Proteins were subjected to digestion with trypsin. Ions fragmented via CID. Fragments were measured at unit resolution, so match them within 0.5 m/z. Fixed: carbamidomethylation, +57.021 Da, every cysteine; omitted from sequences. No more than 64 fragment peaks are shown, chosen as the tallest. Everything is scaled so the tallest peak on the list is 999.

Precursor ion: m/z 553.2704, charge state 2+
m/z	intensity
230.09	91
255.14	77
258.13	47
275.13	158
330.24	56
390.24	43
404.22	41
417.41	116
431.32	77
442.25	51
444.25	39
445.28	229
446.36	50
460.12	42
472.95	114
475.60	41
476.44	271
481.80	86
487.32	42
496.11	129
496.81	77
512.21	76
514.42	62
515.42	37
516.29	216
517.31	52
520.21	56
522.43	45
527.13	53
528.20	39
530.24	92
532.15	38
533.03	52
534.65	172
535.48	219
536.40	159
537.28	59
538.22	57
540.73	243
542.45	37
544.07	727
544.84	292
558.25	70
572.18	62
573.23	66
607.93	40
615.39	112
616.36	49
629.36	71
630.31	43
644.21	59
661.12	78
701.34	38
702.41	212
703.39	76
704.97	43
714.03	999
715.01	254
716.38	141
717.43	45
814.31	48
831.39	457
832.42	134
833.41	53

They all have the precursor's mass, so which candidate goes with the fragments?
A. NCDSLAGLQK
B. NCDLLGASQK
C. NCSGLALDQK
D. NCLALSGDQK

Choice A (NCDSLAGLQK).

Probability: 0.99
Labelled peaks: 445.28 y4; 516.29 y5; 629.36 y6; 716.38 y7; 831.39 y8; 460.12 b4-NH3; 572.18 b5-H2O; 573.23 b5-NH3; 644.21 b6-NH3; 275.13 y2 or b2; 544.07 parent-H2O(2+); 446.36 y4 isotope; 517.31 y5 isotope; 717.43 y7 isotope; 832.42 y8 isotope